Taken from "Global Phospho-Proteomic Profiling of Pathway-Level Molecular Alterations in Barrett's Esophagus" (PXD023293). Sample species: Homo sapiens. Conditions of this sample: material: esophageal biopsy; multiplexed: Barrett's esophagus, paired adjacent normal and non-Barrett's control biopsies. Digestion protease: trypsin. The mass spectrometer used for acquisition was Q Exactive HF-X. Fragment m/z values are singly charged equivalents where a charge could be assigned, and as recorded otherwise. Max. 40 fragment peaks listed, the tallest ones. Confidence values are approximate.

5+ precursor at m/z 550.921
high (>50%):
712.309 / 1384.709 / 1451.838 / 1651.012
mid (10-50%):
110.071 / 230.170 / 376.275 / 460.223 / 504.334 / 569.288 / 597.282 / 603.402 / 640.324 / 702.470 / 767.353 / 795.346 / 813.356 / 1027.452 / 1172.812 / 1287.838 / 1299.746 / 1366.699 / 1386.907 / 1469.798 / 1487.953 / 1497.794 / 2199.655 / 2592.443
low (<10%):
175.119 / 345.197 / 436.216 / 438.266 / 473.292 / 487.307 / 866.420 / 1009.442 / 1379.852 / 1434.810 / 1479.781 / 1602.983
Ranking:
- [TMT6plex]-EVVRHEK[TMT6plex]DPVLEK[TMT6plex]EAER - 60%
- other - 40%
Measured neutral mass: 2749.569 Da
Identified fragments: {"H immonium": 110.07, "y1": 175.12, "intact tag": 230.17, "y9": 1299.75, "b8-NH3": 1434.81, "b8": 1451.84}